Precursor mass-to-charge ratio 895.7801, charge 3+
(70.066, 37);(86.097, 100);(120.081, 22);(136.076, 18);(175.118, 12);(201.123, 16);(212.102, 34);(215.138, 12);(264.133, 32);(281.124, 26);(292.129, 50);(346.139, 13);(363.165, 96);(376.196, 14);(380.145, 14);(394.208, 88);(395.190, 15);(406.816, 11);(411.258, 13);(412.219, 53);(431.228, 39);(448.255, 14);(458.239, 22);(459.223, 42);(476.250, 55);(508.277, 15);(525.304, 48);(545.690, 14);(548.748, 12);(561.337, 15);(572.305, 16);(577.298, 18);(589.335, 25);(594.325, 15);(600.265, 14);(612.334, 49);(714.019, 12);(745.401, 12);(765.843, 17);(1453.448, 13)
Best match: QYAILTGPTPLPPQWSTAYHQC(cam)R
How sure: very likely, 90%
Other candidates: none found
Formula: C122H181N33O34S; Share of listed intensity explained: 52%; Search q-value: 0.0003; Protein match: Glucosidase II subunit alpha (CNAG_04033, J9VH90); Protein positions: 366-388; Taxon: Cryptococcus neoformans; Order not fixed by the main ion series: Q1-Y2, T6-L11, P12-Y19, H20-C22
Ion assignments:
P immonium	70.066
L/I immonium	86.097
Y immonium	136.076
y1	175.118
internal-LT	215.138
a2	264.133
b2	292.129
b3-NH3	346.139
b3	363.165
a4	448.255
b4-H2O	458.239
b4-NH3	459.223
b4	476.250
a5	561.337
b5-NH3	572.305
b5	589.335
y4	600.265
y12^2+	765.843

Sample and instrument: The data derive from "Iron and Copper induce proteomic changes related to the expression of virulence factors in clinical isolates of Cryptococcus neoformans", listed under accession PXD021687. Sample from Cryptococcus neoformans VNI. The study asks how combined iron and copper exposure changes the cytoplasmic proteome of two clinical isolates of Cryptococcus neoformans var. grubii VNI with high and low pathogenicity. Each isolate was grown in minimal medium with or without 50 µM iron plus 500 µM copper, in four biological replicates, and the conditions were compared by label-free quantitative proteomics. Sample conditions: strain: clinical isolate 2807 (VNI); material: cytoplasmic protein extract of yeast cells; medium: minimal medium. The proteins were cleaved with trypsin. Instrument: Q Exactive HF.